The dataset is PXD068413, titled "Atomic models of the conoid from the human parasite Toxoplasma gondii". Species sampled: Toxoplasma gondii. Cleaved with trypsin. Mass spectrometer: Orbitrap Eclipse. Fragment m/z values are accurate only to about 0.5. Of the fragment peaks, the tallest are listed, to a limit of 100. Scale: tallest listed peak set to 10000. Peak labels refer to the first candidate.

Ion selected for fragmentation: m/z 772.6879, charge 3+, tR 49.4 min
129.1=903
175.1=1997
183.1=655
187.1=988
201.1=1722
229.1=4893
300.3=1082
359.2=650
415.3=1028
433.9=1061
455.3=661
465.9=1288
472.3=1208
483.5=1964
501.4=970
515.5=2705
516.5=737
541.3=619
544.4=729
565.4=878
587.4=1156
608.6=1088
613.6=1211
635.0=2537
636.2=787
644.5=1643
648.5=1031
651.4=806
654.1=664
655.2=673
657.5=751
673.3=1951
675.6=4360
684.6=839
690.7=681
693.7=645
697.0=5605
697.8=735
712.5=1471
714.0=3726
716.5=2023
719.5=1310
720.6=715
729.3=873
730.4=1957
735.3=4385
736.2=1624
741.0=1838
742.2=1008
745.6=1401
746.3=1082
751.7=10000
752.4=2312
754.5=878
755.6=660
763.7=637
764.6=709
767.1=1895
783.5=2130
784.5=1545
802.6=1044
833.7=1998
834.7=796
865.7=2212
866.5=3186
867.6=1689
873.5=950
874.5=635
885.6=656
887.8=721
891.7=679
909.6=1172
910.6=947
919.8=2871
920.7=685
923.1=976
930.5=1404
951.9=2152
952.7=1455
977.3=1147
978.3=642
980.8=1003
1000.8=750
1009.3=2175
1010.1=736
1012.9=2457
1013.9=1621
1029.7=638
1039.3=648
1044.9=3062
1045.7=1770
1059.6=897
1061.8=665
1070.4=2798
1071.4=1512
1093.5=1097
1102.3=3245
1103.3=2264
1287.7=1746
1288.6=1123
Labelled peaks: 175.1 y1 | 201.1 a2 | 229.1 b2 | 300.3 b3 | 415.3 b4 | 465.9 y7++ | 472.3 b5 | 565.4 y4 | 608.6 y10++ | 644.5 b13++ | 693.7 b14++ | 697.0 y19+++ | 712.5 y5 | 716.5 y12++ | 735.3 y20+++ | 783.5 y6 | 865.7 y15++ | 885.6 b9 | 923.1 y16++ | 930.5 y7 | 951.9 y17++ | 1009.3 y18++ | 1029.7 y8 | 1044.9 y19++ | 1102.3 y20++ | 1287.7 b13 | 1288.6 b13 M+1
Call: IDADGDGKLSEADVM(+15.99)AFM(+15.99)KDR - confident
Chemical formula: C95H154N26O37S2
Calculated monoisotopic mass: 2315.0410 Da
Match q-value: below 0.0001